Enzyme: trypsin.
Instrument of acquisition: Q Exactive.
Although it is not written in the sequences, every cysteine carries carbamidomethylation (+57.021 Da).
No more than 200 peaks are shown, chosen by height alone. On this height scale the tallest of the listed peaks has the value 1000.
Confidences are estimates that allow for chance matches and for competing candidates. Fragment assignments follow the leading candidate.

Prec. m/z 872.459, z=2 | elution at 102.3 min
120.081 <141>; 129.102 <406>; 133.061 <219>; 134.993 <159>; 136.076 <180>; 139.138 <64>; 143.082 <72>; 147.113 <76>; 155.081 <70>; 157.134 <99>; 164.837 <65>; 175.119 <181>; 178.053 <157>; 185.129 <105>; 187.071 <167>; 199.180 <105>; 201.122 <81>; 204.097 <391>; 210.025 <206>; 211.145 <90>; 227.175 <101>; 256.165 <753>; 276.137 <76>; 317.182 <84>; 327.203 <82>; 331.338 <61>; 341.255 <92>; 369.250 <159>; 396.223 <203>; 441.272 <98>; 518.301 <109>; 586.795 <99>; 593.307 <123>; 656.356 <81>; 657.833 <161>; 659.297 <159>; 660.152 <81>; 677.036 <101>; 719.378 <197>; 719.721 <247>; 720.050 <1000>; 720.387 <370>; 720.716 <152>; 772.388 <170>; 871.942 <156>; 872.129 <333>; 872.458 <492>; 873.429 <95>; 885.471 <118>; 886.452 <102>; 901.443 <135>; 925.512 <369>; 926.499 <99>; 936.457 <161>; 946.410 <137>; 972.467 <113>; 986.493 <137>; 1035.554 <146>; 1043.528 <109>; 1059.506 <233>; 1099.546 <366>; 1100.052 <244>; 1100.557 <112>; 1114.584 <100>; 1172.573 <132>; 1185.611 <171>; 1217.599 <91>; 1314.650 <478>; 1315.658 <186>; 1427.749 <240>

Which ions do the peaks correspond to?
y1 at 133.061, y2 at 204.097, y3 at 317.182, y12 at 1217.599, b2 at 143.082, b3 at 256.165, b4 at 369.250, b7 at 656.356, b11 at 1043.528, b12 at 1114.584, b13 at 1185.611, b13²⁺ at 593.307, b14 at 1314.650, b14²⁺ at 657.833, b15 at 1427.749, y2-NH3 at 187.071, a4 at 341.255, parent²⁺ at 872.458, b14 isotope at 1315.658

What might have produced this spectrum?
AAIISAEGDSKAAELIAN
Confidence in the match: secure, 99%
Other possibilities: none found